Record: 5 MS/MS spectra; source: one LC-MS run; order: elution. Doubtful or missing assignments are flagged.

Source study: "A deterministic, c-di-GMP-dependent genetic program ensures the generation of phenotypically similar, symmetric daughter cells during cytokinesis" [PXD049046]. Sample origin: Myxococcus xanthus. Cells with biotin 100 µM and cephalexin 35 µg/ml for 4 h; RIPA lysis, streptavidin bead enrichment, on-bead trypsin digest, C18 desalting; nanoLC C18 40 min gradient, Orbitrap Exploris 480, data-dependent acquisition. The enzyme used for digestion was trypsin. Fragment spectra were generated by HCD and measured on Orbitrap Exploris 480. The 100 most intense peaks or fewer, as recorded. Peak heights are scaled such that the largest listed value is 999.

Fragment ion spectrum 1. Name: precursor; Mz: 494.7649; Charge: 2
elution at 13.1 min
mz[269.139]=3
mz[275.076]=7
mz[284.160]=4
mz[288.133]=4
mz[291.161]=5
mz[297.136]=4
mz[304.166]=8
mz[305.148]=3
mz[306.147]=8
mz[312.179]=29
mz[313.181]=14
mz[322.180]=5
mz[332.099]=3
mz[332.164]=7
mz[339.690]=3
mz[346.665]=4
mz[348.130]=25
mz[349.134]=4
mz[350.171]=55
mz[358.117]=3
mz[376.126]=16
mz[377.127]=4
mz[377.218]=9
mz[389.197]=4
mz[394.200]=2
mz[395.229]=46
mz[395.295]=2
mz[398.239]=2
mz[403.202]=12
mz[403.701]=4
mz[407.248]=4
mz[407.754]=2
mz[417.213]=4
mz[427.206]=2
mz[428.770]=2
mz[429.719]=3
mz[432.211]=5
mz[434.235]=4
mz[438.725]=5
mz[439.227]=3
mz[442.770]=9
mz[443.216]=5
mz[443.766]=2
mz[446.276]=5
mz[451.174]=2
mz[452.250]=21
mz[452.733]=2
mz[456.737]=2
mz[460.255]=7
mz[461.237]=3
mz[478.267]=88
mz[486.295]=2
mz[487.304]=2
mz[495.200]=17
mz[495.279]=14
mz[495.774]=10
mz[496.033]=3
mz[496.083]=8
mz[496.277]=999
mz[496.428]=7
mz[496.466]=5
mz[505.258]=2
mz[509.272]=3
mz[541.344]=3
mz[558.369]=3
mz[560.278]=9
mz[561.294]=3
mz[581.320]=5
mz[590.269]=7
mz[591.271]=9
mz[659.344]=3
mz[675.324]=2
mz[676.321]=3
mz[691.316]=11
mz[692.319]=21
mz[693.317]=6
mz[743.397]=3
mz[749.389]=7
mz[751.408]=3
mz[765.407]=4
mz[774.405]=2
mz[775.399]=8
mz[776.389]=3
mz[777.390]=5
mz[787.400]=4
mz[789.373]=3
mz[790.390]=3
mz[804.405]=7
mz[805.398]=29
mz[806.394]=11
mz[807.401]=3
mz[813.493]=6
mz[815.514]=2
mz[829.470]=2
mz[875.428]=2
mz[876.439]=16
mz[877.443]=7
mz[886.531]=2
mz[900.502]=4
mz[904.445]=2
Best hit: unassigned

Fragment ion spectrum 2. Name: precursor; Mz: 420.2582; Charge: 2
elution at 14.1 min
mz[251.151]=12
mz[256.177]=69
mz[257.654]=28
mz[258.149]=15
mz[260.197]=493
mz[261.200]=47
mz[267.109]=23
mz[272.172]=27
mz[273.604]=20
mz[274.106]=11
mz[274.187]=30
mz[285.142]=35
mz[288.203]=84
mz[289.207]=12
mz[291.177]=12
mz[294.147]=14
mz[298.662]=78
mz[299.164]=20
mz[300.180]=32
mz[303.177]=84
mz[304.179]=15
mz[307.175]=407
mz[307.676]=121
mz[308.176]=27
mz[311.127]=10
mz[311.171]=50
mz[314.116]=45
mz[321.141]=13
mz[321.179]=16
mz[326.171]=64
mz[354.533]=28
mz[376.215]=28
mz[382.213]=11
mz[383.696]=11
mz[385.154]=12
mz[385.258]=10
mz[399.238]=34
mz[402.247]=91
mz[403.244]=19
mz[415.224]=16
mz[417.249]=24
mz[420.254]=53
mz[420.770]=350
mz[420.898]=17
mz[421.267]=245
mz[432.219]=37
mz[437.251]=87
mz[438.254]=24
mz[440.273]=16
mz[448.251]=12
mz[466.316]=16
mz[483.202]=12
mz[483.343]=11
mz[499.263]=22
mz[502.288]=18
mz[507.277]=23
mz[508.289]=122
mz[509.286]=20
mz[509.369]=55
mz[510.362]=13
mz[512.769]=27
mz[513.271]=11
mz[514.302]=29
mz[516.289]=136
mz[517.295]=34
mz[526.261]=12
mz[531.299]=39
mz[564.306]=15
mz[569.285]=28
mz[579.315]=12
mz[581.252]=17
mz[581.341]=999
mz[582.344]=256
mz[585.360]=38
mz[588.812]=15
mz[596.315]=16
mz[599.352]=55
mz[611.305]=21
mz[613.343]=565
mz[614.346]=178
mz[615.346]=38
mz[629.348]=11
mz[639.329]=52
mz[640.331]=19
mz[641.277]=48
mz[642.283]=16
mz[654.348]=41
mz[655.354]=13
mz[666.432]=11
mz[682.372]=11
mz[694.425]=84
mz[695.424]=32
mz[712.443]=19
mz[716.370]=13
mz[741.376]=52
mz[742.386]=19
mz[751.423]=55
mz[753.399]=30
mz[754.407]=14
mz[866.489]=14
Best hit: IIPNVAGR - fair, 70%
Labelled peaks: {"613.343": "y6", "307.175": "y6++", "614.346": "y6 isotope", "516.289": "y5", "307.676": "y6++ isotope", "402.247": "y4", "303.177": "y3", "298.662": "y6-NH3++", "311.171": "internal PNV", "615.346": "y6 2nd isotope", "517.295": "y5 isotope", "308.176": "y6++ 2nd isotope", "499.263": "y5-NH3", "299.164": "y6-NH3++ isotope", "596.315": "y6-NH3", "304.179": "y3 isotope"}
Looks chimeric with: KEHIAIHEAGR (3+, m/z 420.90): y4 432.219, b4 508.289, y7 753.399, y8 866.489

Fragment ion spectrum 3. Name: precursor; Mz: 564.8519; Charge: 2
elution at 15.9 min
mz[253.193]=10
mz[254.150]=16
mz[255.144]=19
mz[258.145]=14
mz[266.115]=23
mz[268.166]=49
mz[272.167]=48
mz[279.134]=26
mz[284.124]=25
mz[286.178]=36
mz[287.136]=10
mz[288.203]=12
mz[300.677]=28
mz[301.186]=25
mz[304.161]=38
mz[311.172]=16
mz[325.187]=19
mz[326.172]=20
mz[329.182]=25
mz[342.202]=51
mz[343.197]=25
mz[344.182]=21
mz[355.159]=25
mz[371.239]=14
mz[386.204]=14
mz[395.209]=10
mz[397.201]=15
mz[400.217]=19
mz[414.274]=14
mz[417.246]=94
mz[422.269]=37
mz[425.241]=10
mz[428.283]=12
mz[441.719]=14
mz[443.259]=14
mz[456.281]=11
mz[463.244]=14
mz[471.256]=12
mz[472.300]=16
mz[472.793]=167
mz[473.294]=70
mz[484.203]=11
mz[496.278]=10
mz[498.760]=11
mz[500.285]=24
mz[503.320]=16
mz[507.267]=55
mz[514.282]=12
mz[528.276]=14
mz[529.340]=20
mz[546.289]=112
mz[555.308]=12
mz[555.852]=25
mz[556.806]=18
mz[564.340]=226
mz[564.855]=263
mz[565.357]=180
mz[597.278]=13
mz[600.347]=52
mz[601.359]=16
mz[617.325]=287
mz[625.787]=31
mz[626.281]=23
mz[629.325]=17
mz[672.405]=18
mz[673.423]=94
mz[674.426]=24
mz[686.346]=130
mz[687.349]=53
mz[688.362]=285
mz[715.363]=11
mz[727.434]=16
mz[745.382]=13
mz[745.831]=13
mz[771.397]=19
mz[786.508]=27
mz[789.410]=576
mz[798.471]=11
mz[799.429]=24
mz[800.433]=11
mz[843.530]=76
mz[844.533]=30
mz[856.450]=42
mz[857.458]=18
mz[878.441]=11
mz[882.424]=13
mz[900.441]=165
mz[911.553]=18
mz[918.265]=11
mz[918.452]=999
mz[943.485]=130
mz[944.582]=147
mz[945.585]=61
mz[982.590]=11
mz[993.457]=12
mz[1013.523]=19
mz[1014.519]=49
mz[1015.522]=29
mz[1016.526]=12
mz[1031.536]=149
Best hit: no reliable match
Part of the spectrum fits: VLETAAELER (2+, m/z 565.81): y2 304.161, b3 342.202, y3 417.246, y4 546.289, y5 617.325, y6 688.362, y7 789.410, y8 918.452, y9 1031.536

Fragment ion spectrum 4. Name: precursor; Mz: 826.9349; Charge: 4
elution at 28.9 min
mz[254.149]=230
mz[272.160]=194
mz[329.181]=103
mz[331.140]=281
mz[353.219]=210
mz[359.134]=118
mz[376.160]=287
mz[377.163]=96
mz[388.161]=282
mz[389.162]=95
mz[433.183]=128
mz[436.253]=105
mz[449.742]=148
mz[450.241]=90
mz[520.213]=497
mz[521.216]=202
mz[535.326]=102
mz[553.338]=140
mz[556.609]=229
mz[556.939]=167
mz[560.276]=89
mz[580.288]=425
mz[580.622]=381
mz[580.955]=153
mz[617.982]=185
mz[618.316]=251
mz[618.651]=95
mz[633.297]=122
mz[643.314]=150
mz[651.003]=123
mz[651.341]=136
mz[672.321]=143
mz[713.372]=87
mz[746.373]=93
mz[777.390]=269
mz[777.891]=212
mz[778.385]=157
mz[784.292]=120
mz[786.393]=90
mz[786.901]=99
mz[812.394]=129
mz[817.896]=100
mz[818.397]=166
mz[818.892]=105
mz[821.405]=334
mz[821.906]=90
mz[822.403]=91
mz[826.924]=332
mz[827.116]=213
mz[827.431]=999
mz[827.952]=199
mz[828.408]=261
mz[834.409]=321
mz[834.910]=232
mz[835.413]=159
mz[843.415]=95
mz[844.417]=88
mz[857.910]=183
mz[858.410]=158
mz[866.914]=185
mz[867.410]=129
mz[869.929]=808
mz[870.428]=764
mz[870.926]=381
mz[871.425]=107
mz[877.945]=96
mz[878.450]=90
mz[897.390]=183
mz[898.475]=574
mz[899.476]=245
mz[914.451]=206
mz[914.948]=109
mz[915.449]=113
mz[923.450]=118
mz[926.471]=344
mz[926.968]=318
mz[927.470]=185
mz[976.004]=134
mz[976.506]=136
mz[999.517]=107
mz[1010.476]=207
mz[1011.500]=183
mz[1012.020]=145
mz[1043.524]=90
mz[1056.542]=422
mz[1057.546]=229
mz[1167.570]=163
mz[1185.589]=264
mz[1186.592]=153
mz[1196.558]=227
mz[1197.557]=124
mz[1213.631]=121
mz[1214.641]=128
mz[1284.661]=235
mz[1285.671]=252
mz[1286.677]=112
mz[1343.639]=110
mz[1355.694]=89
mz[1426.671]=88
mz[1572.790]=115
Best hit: no peptide assigned
Part of the spectrum fits: TLANQEHHPESVPINALVAVEGTPLQEQQR (4+, m/z 827.18): y4 560.276, y7 898.475, y8 999.517, y9 1056.542, y10 1185.589, y11 1284.661, b12 1343.639, y12 1355.694

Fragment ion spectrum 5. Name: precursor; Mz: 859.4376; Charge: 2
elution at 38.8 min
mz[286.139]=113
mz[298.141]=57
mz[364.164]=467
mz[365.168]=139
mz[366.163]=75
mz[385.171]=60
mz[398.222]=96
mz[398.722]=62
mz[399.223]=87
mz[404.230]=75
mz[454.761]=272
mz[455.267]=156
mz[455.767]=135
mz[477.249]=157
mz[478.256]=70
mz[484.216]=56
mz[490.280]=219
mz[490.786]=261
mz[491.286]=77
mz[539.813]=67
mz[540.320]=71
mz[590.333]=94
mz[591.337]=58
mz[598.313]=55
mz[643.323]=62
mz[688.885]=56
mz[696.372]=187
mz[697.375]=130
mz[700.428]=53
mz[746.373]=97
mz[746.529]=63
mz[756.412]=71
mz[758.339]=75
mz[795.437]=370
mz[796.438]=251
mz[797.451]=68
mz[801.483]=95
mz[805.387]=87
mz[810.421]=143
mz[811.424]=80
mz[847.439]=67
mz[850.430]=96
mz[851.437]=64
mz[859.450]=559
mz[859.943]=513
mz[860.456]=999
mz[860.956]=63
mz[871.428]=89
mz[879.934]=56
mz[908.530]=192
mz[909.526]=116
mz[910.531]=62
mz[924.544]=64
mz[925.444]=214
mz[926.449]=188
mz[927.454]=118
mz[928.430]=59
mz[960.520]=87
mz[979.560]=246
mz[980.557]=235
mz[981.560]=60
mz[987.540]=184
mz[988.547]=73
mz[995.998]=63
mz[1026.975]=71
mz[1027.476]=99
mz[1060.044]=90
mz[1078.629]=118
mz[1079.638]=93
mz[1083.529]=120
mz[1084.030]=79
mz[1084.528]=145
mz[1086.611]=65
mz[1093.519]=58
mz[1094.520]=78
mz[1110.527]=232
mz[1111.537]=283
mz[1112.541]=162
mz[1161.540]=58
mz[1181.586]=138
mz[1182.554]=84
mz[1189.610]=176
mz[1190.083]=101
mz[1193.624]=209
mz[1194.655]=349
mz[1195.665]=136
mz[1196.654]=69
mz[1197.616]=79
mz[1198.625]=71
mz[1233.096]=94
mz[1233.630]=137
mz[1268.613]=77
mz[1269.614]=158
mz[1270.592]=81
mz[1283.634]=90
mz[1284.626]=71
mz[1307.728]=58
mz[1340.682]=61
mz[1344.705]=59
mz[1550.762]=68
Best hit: unknown
Part of the spectrum fits: DRPDLVVLAVDLSAGQNGYLIC(cam)GK (3+, m/z 858.45): y3 364.164, y4 477.249, b4 484.216, y5 590.333, b6 696.372, b7 795.437, y7 810.421, b9 979.560, b10 1078.629